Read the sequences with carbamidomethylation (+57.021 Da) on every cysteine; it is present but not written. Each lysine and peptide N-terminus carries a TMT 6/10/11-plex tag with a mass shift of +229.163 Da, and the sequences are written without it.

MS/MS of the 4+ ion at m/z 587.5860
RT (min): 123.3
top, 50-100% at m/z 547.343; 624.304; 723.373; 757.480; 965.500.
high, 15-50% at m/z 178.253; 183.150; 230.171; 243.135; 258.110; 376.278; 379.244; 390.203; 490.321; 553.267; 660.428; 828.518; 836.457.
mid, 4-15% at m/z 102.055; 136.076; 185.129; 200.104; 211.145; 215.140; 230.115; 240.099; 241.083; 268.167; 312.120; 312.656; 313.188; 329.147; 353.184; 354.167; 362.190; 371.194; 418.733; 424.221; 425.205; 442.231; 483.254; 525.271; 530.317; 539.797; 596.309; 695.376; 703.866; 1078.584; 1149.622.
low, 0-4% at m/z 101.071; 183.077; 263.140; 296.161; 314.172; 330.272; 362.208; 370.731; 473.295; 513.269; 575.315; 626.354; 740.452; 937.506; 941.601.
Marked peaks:
y1 +K 376.278
y2 +N 490.321
y3 +G 547.343
y4 +I 660.428
y5 +P 757.480
y5++ 379.244
y6 +A 828.518
y7 +L 941.601
b1 +C 390.203
b2 +Y 553.267
b3 +A 624.304
b4 +V 723.373
b5 +L 836.457
b6 +E 965.500
b7 +L 1078.584
b8 +A 1149.622
y2-NH3 473.295
y3-NH3 530.317
y5-NH3 740.452
y5-NH3++ 370.731
a1 362.208
a2 525.271
a3 596.309
a4 695.376
a6 937.506
int. PI-CO 183.150
int. LA 185.129
int. AQ 200.104
int. PI 211.145
int. LE-CO 215.140
int. QE-CO 230.115
int. QE-H2O 240.099
int. LE 243.135
int. QE 258.110
int. PIG 268.167
int. ELA-H2O 296.161
int. LAQ 313.188
int. ELA 314.172
int. AQE 329.147
int. QEL-H2O 353.184
int. QEL 371.194
int. ELAQ 442.231
imm Q 101.071
imm E 102.055
imm Y 136.076
cleaved tag 230.171
Proposed sequence: CYAVLELAQELAPIGNK
Confidence: almost certain
Other possibilities: none close
Modified residues: only the fixed ones
Molecular formula: C100[13C]8H177N23[15N]2O30S
Precursor error: +5.4 ppm
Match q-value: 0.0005
Observed mass: 2346.315 Da
Termini: one end was not made by the enzyme
Order not fixed by the main ion series: Q9-E10

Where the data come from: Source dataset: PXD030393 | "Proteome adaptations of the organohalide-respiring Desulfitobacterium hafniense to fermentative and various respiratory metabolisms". Sampled organism(s): Desulfitobacterium hafniense DCB-2. Experimental condition: strain: DCB-2; material: cells; extract: OFF-Gel peptide fraction; fraction: 02. The peptides come from proteins digested with trypsin. Setup: Orbitrap Fusion Lumos, HCD.